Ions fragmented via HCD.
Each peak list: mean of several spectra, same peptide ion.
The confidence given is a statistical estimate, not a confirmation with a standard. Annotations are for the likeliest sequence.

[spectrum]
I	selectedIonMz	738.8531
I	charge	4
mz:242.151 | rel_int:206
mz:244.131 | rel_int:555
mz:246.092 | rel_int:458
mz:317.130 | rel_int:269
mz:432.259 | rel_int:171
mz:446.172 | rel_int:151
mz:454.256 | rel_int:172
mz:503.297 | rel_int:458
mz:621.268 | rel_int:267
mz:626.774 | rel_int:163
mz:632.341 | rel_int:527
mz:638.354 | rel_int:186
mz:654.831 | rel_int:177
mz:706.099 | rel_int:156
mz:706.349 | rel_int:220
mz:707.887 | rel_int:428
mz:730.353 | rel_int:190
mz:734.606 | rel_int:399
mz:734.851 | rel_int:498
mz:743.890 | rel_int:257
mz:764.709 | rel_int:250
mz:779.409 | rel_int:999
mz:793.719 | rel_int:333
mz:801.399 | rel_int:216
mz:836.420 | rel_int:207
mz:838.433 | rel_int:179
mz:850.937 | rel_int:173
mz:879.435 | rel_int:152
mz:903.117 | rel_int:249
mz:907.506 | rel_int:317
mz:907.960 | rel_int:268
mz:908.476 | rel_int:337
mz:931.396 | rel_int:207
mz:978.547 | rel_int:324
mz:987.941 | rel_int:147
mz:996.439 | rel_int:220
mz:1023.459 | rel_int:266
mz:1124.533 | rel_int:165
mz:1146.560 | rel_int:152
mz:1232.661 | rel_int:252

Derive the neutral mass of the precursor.
2951.383 Da, from (m/z − 1.00728) × 4.

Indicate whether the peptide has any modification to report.
No, nothing to report.

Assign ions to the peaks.
m/z 432.259: y4
m/z 503.297: y5 +A
m/z 632.341: y6 +E
m/z 779.409: y7 +F
m/z 907.506: y8 +K
m/z 454.256: y8²⁺
m/z 978.547: y9 +A
m/z 743.890: y13²⁺
m/z 801.399: y14²⁺ +D
m/z 850.937: y15²⁺ +V
m/z 907.960: y16²⁺ +N
m/z 1146.560: y20²⁺
m/z 764.709: y20³⁺
m/z 793.719: y21³⁺ +S
m/z 836.420: y22³⁺ +K
m/z 879.435: y23³⁺ +E
m/z 903.117: y24³⁺ +A
m/z 706.099: y25⁴⁺ +N
m/z 246.092: b2 +MN
m/z 317.130: b3 +A
m/z 446.172: b4 +E
m/z 626.774: b11²⁺
m/z 931.396: b16²⁺
m/z 621.268: b16³⁺
m/z 987.941: b17²⁺ +I
m/z 1023.459: b18²⁺ +A
m/z 734.606: p-NH3⁴⁺
m/z 242.151: internal AVA
m/z 706.349: y25⁴⁺+i
m/z 734.851: p-NH3⁴⁺+i
m/z 908.476: y16²⁺+i

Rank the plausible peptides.
MNAEKSPENHNVDHEEIAKFEAVASR
Confidence: confident, 99%